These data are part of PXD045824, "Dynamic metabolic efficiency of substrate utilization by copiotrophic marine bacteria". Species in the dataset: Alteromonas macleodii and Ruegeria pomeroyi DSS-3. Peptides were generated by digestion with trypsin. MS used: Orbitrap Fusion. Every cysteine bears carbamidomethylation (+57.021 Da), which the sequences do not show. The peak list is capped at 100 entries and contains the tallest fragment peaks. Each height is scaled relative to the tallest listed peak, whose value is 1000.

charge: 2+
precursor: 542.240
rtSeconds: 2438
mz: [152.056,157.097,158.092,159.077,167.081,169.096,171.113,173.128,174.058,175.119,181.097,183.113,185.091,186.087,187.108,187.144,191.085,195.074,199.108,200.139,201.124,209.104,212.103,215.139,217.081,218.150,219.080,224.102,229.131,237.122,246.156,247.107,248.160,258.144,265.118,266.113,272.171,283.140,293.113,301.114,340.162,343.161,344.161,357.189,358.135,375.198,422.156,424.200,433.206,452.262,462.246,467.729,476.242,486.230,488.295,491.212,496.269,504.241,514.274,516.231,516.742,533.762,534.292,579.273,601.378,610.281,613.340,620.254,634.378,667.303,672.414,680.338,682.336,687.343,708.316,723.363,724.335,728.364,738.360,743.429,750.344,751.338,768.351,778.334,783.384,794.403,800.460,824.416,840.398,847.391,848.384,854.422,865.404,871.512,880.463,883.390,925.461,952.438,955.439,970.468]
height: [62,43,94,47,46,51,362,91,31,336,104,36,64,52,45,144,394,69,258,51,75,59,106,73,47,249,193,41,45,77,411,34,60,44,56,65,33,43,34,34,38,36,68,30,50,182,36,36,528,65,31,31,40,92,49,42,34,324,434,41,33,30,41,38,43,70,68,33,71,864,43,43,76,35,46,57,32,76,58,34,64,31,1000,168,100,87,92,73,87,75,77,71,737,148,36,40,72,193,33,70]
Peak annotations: 175.12: y1 | 246.16: y2 | 375.20: y3 | 504.24: y4 | 667.30: y5 | 768.35: y6 | 865.40: y7 | 433.21: y7^2+ | 952.44: y8 | 219.08: b2 | 158.09: y1-NH3 | 229.13: y2-NH3 | 357.19: y3-H2O | 486.23: y4-H2O | 750.34: y6-H2O | 847.39: y7-H2O | 848.38: y7-NH3 | 424.20: y7-H2O^2+ | 191.09: a2 | 157.10: int. SP-CO | 167.08: int. SP-H2O | 171.11: int. PT-CO | 181.10: int. PT-H2O | 185.09: int. SP | 199.11: int. PT | 237.12: int. TY-CO | 247.11: int. TY-H2O | 265.12: int. TY | 293.11: int. YE | 422.16: int. YEE | 491.21: int. PTYE | 620.25: int. PTYEE
Leading candidate: MSPTYEEAR
Estimated confidence: very high, 99%
Close rivals: none in contention
PTMs: none
Calculated mass: 1082.4703 Da
Intensity explained: 60%
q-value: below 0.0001
From protein: COQ9 C-terminal domain-containing protein (SPO0230, Q5LX28)
Position in protein: 1-9
Organism: Ruegeria pomeroyi
Neutral mass: 1082.465 Da